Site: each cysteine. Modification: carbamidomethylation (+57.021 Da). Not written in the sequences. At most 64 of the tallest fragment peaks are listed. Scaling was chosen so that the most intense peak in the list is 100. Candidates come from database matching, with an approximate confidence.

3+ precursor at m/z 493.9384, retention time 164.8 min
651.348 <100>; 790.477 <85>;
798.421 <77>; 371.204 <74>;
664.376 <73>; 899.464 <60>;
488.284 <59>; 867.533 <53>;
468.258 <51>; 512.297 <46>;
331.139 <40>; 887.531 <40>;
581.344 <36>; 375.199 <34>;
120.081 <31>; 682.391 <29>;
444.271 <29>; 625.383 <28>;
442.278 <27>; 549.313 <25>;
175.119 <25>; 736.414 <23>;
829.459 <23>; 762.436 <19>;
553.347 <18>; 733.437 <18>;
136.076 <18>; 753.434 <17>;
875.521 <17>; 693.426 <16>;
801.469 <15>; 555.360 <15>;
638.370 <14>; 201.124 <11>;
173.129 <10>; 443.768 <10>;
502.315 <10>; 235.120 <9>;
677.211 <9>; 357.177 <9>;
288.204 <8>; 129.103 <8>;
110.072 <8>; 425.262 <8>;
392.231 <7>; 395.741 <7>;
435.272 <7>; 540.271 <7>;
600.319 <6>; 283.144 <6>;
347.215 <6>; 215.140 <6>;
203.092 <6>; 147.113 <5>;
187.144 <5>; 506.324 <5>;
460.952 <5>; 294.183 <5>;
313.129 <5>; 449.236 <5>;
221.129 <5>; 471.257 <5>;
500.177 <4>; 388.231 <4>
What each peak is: y1 at 175.12, y3 at 375.20, y4 at 488.28, y5 at 651.35, y6 at 798.42, y7 at 899.46, b3 at 371.20, b4 at 468.26, b5 at 581.34, b6 at 682.39, b7 at 829.46, y4-NH3 at 471.26, b6-H2O at 664.38, a5 at 553.35, a7 at 801.47, internal-LT-CO at 187.14, internal-LT at 215.14, imm. F at 120.08, imm. Y at 136.08
Peptide call: RVDPLTFYLAER
Assignment confidence: 0.99
Modifications: none
Chemical formula: C68H106N18O19
Monoisotopic mass: 1478.7882 Da
Precursor mass error: +3.5 ppm
Bond coverage: 8 of 11
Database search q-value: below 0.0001
Observed mass: 1478.793 Da
Order not fixed by the main ion series: R1-D3, A10-E11

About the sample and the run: Organisms in this study: Homo sapiens and Toxoplasma gondii RH. Experimental condition: strain: RH AP2XII-1 mAID / AP2XI-2 mAID; material: infected human foreskin fibroblast cells; genotype: AP2XII-1 and AP2XI-2 conditional double knockdown (auxin-inducible degron); treatment: indole-3-acetic acid (AP2 depletion); time: 48 h; medium: DMEM with 10% fetal bovine serum. Digested with trypsin. Source instrument: Q Exactive HF.